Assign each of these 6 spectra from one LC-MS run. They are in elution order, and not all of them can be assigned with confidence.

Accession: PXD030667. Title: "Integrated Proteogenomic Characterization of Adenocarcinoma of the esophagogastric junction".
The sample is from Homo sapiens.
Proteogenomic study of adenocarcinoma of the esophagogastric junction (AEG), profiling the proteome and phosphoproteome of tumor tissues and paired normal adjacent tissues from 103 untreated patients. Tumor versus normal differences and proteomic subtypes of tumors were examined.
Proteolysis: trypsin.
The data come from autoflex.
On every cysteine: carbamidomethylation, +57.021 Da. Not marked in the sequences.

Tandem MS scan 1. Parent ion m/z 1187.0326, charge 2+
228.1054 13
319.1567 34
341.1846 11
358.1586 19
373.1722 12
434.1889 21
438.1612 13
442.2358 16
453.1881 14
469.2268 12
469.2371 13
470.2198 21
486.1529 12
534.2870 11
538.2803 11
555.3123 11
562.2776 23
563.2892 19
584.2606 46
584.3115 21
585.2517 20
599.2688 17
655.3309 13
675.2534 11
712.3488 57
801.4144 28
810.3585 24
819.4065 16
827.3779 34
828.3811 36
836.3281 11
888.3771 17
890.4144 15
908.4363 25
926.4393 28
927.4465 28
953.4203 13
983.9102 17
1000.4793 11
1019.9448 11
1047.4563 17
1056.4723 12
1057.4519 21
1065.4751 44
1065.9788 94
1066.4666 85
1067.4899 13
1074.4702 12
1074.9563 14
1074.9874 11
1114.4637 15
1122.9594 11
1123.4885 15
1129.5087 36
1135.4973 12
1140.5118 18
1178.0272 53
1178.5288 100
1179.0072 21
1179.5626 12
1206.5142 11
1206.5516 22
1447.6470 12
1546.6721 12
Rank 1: DKPEIEDVGS(-h2o)DEEEEKKDGDK (leaning, 70%); else DKPEIEDVGSD(-h2o)EEEEKKDGDK (doubtful, 15%)
The peaks do not settle the modification site.
Fragment assignments for the leading candidate:
319.1567	y3+
341.1846	b3+
358.1586	internal IED
434.1889	y4+
469.2268	internal PEIE
470.2198	b4+
562.2776	y5+
584.2606	b11++
712.3488	b6+
801.4144	y7-H2O+
810.3585	b7-NH3+
819.4065	y7+
827.3779	b7+
828.3811	b7+ 13C
908.4363	b8-H2O+
926.4393	b8+
927.4465	b8+ 13C
1047.4563	b19-H2O++
1056.4723	b19++
1065.4751	y19++
1065.9788	y19++ 13C
1129.5087	y20++
1178.0272	precursor-H2O++
1178.5288	precursor-NH3++
1206.5516	y10+
1447.6470	y13+
1546.6721	y14+

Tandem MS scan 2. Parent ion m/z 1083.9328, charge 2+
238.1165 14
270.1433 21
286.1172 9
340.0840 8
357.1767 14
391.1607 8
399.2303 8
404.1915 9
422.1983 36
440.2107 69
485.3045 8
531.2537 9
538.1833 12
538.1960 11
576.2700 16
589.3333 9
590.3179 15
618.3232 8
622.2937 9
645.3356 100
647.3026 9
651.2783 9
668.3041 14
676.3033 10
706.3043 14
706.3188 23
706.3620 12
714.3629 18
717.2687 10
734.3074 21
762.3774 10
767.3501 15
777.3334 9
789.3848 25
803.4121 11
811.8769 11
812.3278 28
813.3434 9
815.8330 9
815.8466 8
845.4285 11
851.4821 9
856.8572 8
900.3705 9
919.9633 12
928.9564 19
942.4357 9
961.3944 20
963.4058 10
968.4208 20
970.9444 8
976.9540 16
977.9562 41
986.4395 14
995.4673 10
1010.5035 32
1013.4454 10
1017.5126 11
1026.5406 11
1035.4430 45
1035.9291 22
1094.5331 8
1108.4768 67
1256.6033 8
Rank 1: TPAST(ph)PVS(ph)GTPQAS(ph)PMIER (tentative, 60%); else TPAST(ph)PVSGT(ph)PQAS(ph)PMIER (doubtful, 30%)
The peaks do not settle the modification site.
Protein's organism: Homo sapiens
Fragment assignments for the leading candidate:
270.1433	b3+
357.1767	b4+
399.2303	y3-H2O+
440.2107	b5-H3PO4+
531.2537	y4-NH3+
538.1960	b5+
645.3356	y5+
668.3041	y12-H3PO4++
714.3629	y6-H3PO4+
717.2687	y12++
734.3074	b7+
812.3278	y6+
856.8572	y15-H3PO4++
900.3705	y16-H3PO4++
961.3944	b10-H3PO4+
1010.5035	y9-H3PO4+
1108.4768	y9+

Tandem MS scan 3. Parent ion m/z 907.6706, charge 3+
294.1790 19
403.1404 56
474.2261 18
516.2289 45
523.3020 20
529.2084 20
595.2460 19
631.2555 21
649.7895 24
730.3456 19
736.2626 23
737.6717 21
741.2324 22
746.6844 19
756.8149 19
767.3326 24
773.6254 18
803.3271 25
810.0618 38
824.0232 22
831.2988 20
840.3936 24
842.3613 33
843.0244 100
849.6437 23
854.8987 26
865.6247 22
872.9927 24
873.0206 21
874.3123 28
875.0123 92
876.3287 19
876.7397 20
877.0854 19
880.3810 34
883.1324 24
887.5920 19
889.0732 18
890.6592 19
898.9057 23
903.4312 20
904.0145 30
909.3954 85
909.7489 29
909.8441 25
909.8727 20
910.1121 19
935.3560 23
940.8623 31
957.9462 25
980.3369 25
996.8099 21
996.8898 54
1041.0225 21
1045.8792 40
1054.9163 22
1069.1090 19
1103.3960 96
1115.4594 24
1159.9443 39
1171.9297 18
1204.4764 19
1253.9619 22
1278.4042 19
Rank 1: DTDALDLEES(ph)SS(ph)S(ph)DHAERPPGPR (doubtful, 20%); else DTDALDLEES(ph)S(ph)SS(ph)DHAERPPGPR (doubtful, 20%); else DTDALDLEESS(ph)S(ph)S(ph)DHAERPPGPR (doubtful, 10%); else DTDALDLEES(ph)S(ph)S(ph)SDHAERPPGPR (doubtful, 5%)
The peaks do not settle the modification site.
Fragment assignments for the leading candidate:
403.1404	b4+
516.2289	b5+
523.3020	y5+
631.2555	b6+
649.7895	y11++
875.0123	precursor-H3PO4+++
980.3369	y16-H2O++
996.8898	y17-H3PO4++
1045.8792	y17++
1103.3960	y18++
1159.9443	y19++

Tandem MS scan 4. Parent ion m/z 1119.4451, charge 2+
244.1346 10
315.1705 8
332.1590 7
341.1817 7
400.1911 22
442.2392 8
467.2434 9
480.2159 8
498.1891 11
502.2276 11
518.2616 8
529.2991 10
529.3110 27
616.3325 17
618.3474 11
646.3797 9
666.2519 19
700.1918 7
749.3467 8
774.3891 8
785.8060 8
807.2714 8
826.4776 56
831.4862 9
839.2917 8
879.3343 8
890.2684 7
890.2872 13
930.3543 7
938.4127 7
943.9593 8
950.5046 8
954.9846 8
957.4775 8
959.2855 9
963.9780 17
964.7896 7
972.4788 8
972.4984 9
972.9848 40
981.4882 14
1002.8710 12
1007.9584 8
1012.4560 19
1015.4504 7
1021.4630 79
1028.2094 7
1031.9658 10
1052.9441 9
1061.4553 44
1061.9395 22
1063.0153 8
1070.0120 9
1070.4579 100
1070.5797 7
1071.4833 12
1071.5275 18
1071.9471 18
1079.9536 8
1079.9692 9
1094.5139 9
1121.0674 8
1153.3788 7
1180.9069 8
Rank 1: S(ph)RSSS(ph)VGS(ph)SSSYPISPAVSR (doubtful, 30%); else S(ph)RS(ph)SSVGS(ph)SSSYPISPAVSR (doubtful, 15%); else S(ph)RSS(ph)SVGS(ph)SSSYPISPAVSR (doubtful, 15%); else S(ph)RSSS(ph)VGSS(ph)SSYPISPAVSR (doubtful, 5%)
The peaks do not settle the modification site.
Fragment assignments for the leading candidate:
400.1911	b4-H3PO4+
529.3110	y5+
616.3325	y6+
666.2519	b6-H3PO4+
826.4776	y8+
890.2872	b8-H3PO4+
930.3543	b17-H2O++
972.4984	y9-NH3+
1070.4579	precursor-H3PO4++

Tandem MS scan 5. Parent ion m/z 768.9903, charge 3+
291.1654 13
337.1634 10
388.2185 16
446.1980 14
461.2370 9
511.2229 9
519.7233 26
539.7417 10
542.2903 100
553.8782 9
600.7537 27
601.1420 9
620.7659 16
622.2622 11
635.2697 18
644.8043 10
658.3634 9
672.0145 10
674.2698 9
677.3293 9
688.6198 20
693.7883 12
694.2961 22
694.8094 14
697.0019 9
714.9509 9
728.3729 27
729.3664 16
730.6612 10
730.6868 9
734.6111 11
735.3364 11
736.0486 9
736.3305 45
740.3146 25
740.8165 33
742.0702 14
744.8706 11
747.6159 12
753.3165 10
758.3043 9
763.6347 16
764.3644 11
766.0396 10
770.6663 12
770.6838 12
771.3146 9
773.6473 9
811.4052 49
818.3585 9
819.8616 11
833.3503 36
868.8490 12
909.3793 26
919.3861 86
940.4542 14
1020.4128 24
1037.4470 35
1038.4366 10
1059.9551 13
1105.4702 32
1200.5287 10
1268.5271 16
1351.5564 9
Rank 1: DASQHPDPAWYQT(ph)WPGPGSK (fairly confident, 90%)
Modifications: phosphorylation on T13; Elemental formula: C101H138N27O34P; Monoisotopic mass: 2303.9637 Da; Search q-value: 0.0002; Protein's organism: Homo sapiens
Fragment assignments:
291.1654	y3+
388.2185	y4+
446.1980	y8-H2O++
542.2903	y6+
600.7537	y10++
644.8043	y11-H3PO4++
693.7883	y11++
728.3729	y7+
736.3305	precursor-H3PO4+++
740.3146	b13-H3PO4++
740.8165	b13-H3PO4++ 13C
811.4052	y8-H3PO4+
833.3503	b14-H3PO4++
909.3793	y8+
919.3861	b9+
1020.4128	y9-NH3+
1037.4470	y9+
1059.9551	y18++
1105.4702	b10+
1200.5287	y10+
1268.5271	b11+

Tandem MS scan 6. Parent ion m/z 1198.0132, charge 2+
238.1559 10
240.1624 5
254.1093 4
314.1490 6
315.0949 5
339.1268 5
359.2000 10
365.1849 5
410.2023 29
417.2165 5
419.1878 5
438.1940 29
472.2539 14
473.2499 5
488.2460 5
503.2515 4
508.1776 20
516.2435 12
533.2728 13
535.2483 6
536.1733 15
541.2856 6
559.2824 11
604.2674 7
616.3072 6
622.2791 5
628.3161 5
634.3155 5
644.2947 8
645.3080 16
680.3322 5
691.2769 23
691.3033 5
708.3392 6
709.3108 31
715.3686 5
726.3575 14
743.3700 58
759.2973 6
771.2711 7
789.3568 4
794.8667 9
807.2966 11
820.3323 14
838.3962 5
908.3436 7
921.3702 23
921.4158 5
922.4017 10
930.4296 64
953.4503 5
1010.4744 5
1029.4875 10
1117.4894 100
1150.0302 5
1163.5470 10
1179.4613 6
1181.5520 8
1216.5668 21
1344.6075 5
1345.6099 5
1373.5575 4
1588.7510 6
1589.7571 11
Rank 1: DGS(ph)PVPSSPFQVPVTEGCDPSR (confident, 99%)
Modifications: phosphorylation on S3; Elemental formula: C98H152N27O39PS; Monoisotopic mass: 2394.0199 Da; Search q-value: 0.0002; Protein's organism: Homo sapiens; Specificity: one end was not made by the enzyme
Fragment assignments:
339.1268	b4-H3PO4+
359.2000	y3+
419.1878	internal SSPF
438.1940	b5-H3PO4+
472.2539	internal PFQV
508.1776	a5+
516.2435	internal PSSPF
535.2483	b6-H3PO4+
536.1733	b5+
622.2791	b7-H3PO4+
691.2769	y6+
709.3108	b8-H3PO4+
794.8667	y14++
807.2966	b8+
820.3323	y7+
838.3962	y15++
921.3702	y8+
921.4158	y17-H2O++
930.4296	y17++
953.4503	b10-H3PO4+
1117.4894	y10+
1179.4613	b11+
1216.5668	y11+
1344.6075	y12+
1345.6099	y12+ 13C
1588.7510	y14+
1589.7571	y14+ 13C